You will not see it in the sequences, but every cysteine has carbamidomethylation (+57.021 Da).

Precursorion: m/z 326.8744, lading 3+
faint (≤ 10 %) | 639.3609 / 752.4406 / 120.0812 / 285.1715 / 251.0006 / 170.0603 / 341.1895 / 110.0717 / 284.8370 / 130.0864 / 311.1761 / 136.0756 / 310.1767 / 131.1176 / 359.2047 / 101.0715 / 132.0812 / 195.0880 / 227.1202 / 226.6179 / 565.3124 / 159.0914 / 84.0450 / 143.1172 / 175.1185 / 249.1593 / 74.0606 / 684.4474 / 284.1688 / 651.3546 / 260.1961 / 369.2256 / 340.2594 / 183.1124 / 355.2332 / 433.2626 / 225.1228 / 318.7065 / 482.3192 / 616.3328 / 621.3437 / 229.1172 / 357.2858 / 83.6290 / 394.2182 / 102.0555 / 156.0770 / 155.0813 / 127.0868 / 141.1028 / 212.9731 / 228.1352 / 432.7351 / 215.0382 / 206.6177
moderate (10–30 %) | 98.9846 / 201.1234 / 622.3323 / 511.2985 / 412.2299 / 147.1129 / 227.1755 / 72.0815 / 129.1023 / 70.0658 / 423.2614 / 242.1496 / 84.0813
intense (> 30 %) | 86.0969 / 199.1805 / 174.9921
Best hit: LLLQVAGHK (0.99)
Monoisotopic mass: 977.6022 Da
Share of listed intensity explained: 57%
Bond coverage: 8 of 8
Observed mass: 977.601 Da
Explained peaks: 72.0815 imm. V | 74.0606 y(1)++ | 84.0450 imm. Q-NH3 | 84.0813 imm. K-NH3 | 86.0969 imm. L/I | 101.0715 imm. Q | 110.0717 imm. H | 129.1023 y(1)-H2O | 130.0864 y(1)-NH3 | 147.1129 y(1) | 195.0880 int(GH) | 199.1805 a(2) | 206.6177 y(4)++ | 227.1755 b(2) | 228.1352 int(QV) | 242.1496 int(LQ) | 284.1688 y(2) | 340.2594 b(3) | 341.1895 y(3) | 355.2332 int(LLQ) | 394.2182 y(4)-H2O | 412.2299 y(4) | 433.2626 y(8)++ | 511.2985 y(5) | 622.3323 y(6)-NH3 | 639.3609 y(6) | 752.4406 y(7)

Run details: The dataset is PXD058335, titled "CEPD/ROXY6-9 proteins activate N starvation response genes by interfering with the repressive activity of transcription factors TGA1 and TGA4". The origin of the sample is Arabidopsis thaliana. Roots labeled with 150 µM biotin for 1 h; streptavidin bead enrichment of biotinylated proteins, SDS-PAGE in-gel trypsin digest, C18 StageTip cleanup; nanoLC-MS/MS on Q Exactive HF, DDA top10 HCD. Sample details: strain: Col-0; material: root; treatment: biotin 150 µM, 1 h; extract: streptavidin pull-down of biotinylated proteins. Peptides were generated by digestion with trypsin. Instrument | Q Exactive HF. Fragment m/z values are singly charged equivalents where a charge could be assigned, and as recorded otherwise.